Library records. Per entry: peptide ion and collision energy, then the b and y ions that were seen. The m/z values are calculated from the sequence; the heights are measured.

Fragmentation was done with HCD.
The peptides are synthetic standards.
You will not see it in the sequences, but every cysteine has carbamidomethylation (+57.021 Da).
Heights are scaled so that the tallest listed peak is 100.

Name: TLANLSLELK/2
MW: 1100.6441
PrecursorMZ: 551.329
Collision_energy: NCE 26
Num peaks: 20
147.113 3 y1+
215.139 45 b2+
260.197 5 y2+
286.176 8 b3+
389.239 3 y3+
400.219 3 b4+
408.745 1 y7++
444.263 2 y8++
500.806 3 y9++
502.324 4 y4+
513.303 2 b5+
589.356 18 y5+
600.335 1 b6+
702.440 10 y6+
713.419 1 b7+
816.483 25 y7+
842.462 1 b8+
887.520 100 y8+
955.546 1 b9+
1000.604 2 y9+

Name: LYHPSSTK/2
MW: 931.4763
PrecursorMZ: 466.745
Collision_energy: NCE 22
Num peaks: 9
147.113 7 y1+
277.155 24 b2+
328.672 100 y6++
410.203 20 y7++
414.214 50 b3+
519.277 75 y5+
656.336 54 y6+
786.378 5 b7+
819.400 5 y7+

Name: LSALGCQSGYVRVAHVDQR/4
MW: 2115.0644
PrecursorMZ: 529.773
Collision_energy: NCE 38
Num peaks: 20
175.119 11 y1+
201.123 14 b2+
272.160 5 b3+
303.178 100 y2+
327.670 1 y5++
418.204 5 y3+
490.773 3 y8++
517.273 6 y4+
540.307 4 y9++
577.950 3 y15+++
621.839 1 y10++
650.349 14 y11++
654.332 6 y5+
693.865 34 y12++
725.369 5 y6+
757.895 23 y13++
824.437 3 y7+
837.910 7 y14++
866.421 39 y15++
922.963 5 y16++